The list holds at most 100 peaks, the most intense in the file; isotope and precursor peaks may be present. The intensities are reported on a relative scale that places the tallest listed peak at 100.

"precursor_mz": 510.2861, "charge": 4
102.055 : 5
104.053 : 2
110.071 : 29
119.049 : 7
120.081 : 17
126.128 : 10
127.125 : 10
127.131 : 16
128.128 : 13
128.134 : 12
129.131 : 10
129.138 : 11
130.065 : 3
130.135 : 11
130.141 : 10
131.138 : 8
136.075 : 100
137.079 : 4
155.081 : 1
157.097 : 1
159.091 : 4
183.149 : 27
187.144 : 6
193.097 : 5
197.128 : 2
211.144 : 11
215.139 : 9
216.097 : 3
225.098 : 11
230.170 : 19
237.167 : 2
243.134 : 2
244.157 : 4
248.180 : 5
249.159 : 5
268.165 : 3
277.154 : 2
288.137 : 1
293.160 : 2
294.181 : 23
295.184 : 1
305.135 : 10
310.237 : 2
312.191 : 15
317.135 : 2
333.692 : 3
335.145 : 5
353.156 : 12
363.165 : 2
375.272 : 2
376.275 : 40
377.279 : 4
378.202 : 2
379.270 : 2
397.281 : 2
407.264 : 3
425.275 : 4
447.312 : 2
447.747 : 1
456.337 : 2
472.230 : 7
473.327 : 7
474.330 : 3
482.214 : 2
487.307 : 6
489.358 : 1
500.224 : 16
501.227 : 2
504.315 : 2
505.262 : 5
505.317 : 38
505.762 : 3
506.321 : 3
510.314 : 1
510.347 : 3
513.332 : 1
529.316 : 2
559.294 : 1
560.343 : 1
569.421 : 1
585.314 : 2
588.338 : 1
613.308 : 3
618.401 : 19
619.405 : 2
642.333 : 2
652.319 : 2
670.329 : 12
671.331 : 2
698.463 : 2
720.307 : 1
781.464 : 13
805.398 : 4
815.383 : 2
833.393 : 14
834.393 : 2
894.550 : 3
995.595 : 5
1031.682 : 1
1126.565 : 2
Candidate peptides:
- HSQFIGYPITLYLEK(tmt) (0.99)
Modified residues: a TMT 6/10/11-plex tag on K15 | Elemental formula: C95[13C]4H149N20[15N]O25 | Theoretical neutral mass: 2037.1138 Da | Mass error: +0.7 ppm | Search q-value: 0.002 | Source protein: Heat shock protein HSP 90-beta (Hsp90ab1, P11499) | Precursor neutral mass: 2037.115 Da
Interpreted peaks: immonium Y (136.075), y1 (376.275), y2 (505.317), immonium H (110.071), internal PI-CO (183.149), internal PIT-H2O (294.181), tag ion (230.170), y3 (618.401), immonium F (120.081), b4 (500.224), reporter ion (127.131), internal PIT (312.191), b7 (833.393), y4 (781.464), reporter ion (128.128), b3 (353.156), b6 (670.329), reporter ion (128.134), b2 (225.098), internal PI (211.144), reporter ion (129.138), reporter ion (130.135), reporter ion (129.131), reporter ion (127.125), reporter ion (126.128), reporter ion (130.141), internal IT (215.139), reporter ion (131.138), a4 (472.230), y2-H2O (487.307), internal IT-CO (187.144), immonium E (102.055), b3-H2O (335.145), y6 (995.595), internal LY-CO (249.159), y2-H2O^2+ (244.157), y1 isotope (377.279), internal PITL (425.275), a7 (805.398), immonium Y isotope (137.079), y5 (894.550), b5 (613.308), y2 isotope (506.321), internal SQ (216.097), b6-H2O (652.319), b7-H2O (815.383), internal IT-H2O (197.128), a5 (585.314), b4-H2O (482.214), b7 isotope (834.393), internal LY (277.154), internal TLY (378.202), b10-H2O (1126.565), b4 isotope (501.227), b6 isotope (671.331), a6 (642.333), internal SQF (363.165), internal LE (243.134), y3 isotope (619.405), internal PITLY (588.338), internal PIT-H2O isotope (295.184)

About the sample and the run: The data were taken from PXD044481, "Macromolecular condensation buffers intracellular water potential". The sample was obtained from Mus musculus. Recorded for this sample: material: primary lung fibroblasts; tmt channels: control, hypoosmotic, hyperosmotic, low temperature, high temperature (duplicates) mixed in one run. Enzyme used for proteolysis: trypsin. Note that the data were acquired on Q Exactive with HCD fragmentation.